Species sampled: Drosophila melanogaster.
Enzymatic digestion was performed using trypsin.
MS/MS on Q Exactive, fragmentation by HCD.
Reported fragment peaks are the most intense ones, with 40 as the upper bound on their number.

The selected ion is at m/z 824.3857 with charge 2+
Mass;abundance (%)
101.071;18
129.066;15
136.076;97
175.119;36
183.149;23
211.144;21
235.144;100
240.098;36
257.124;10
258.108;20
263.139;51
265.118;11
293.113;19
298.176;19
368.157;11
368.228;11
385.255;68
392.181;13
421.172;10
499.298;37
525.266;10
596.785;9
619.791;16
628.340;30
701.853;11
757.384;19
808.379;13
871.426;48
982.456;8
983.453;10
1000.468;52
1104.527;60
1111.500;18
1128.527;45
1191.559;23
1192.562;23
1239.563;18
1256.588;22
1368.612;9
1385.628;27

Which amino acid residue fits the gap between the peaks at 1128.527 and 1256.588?
Difference 128.061, in line with glutamine (Q) (residue mass 128.059).

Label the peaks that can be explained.
m/z 101.071: immonium Q
m/z 136.076: immonium Y
m/z 175.119: y1
m/z 183.149: internal-PL-CO
m/z 211.144: internal-PL
m/z 235.144: a2
m/z 240.098: internal-EQ-H2O
m/z 257.124: internal-QQ
m/z 258.108: internal-EQ
m/z 263.139: b2
m/z 265.118: internal-YE-CO
m/z 293.113: internal-YE
m/z 368.228: y3-NH3
m/z 385.255: y3
m/z 392.181: b3
m/z 421.172: internal-YEQ
m/z 499.298: y4
m/z 619.791: y10-H2O 2+
m/z 628.340: y5
m/z 757.384: y6
m/z 871.426: y7
m/z 982.456: y8-H2O
m/z 983.453: y8-H2O M+1
m/z 1000.468: y8
m/z 1111.500: y9-NH3
m/z 1128.527: y9
m/z 1239.563: y10-NH3
m/z 1256.588: y10
m/z 1368.612: y11-NH3
m/z 1385.628: y11

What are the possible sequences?
VYEQQENEENPLR, probability 0.99

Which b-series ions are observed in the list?
b2 and b3.

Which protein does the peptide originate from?
Without children, isoform B (woc, A8JRE3), residues 1621 to 1633 (other genes whose proteins hold it: 1).

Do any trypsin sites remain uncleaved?
The peptide contains none.

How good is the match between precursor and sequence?
The m/z should be 824.3841 in theory, so the error is +2.0 ppm.